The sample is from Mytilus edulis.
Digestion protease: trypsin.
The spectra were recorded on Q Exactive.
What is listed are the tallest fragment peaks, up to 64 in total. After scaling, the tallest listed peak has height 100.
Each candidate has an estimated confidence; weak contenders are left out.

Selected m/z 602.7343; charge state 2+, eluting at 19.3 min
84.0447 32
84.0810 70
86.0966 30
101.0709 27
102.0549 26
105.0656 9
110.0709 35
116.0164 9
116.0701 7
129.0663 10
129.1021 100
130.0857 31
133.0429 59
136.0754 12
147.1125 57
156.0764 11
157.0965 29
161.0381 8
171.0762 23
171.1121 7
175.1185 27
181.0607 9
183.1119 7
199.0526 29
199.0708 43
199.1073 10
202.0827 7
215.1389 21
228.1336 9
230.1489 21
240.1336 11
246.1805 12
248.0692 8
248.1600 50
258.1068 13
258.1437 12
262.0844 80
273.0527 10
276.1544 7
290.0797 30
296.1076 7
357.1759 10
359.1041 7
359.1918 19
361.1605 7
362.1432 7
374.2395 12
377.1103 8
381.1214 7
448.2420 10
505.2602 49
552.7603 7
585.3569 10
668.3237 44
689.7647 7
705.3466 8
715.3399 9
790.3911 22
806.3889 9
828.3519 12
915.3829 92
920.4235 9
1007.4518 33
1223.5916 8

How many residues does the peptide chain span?
Peptide length = 10 residues.

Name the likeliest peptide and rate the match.
C[+57.0215]ESC[+57.0215]YGAETK, almost certain, 99%

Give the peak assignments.
imm. E-18	84.0447
imm. K-17	84.0810
int. GA-28	101.0709
imm. E	102.0549
int. GA	129.0663
y1-18	129.1021
y1-17	130.0857
a1	133.0429
imm. Y	136.0754
y1	147.1125
y2-18	230.1489
int. SC[+57.0215]	248.0692
y2	248.1600
int. GAE	258.1068
a2	262.0844
b2	290.0797
b3-18	359.1041
y3-18	359.1918
b3	377.1103
int. C[+57.0215]YG	381.1214
y4	448.2420
y5	505.2602
y6	668.3237
y7	828.3519
y8	915.3829

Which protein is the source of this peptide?
Endoplasmic reticulum-Golgi intermediate compartment protein 3 (MEDL_3341, A0A8S3PXU0), residues 147 to 156.

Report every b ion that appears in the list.
b2 and b3.

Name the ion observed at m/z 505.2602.
mz=505.2602; ion=y5; description=the last 5 residues (GAETK), charge 1+